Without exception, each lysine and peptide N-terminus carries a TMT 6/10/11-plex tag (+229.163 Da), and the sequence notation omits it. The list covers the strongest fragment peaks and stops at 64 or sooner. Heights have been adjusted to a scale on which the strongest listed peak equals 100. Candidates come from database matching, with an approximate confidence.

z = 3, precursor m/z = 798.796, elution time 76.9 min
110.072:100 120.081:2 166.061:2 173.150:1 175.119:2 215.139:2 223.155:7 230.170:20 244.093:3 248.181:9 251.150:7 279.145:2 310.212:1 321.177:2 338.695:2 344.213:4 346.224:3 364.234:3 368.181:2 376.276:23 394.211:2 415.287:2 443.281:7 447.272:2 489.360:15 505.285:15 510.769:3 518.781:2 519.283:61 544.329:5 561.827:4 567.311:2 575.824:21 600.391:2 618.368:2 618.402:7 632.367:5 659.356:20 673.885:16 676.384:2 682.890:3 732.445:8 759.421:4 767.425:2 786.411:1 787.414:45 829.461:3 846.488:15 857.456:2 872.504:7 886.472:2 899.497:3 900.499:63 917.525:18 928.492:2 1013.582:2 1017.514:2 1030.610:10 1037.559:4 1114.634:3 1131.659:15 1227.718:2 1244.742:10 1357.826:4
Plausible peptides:
1. NVTDQIHLITLANNELK (confidence 99%)
Modified residues: only the fixed ones
Molecular formula: C100[13C]8H182N26[15N]2O32
Monoisotopic mass: 2393.3684 Da
Bond coverage: 16 of 16
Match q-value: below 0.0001
From protein: Leucine rich repeat containing 20 (LRRC20, A0A9L0TG65)
Taxon: Equus caballus
Observed mass: 2393.366 Da
Assigned peaks: imm. H 110.072; internal IT 215.139; internal IH-28 223.155; intact tag 230.170; internal DQ 244.093; internal IH 251.150; b1 344.213; internal IHL 364.234; y1 376.276; a2 415.287; b2 443.281; y2 489.360; b7-17^2 510.769; b7^2 519.283; b3 544.329; b8-17^2 567.311; b8^2 575.824; y3-18 600.391; y3 618.402; b9^2 632.367; b4 659.356; b10-18^2 673.885; b10^2 682.890; y4 732.445; a5 759.421; b5 787.414; y5-17 829.461; y5 846.488; a6 872.504; b6 900.499; y6 917.525; y7-17 1013.582; y7 1030.610; b7 1037.559; y8-17 1114.634; y8 1131.659; y9-17 1227.718; y9 1244.742; y10 1357.826

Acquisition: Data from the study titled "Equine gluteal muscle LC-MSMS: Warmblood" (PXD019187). Species of origin: Equus caballus. Recorded for this sample: strain: Warmblood; material: gluteus medius muscle; mixed groups: myofibrillar myopathy and control horses in one TMT10 set; extract: RIPA buffer protein extract, tryptic peptides. The enzyme used for digestion was trypsin. MS/MS acquired on Q Exactive HF.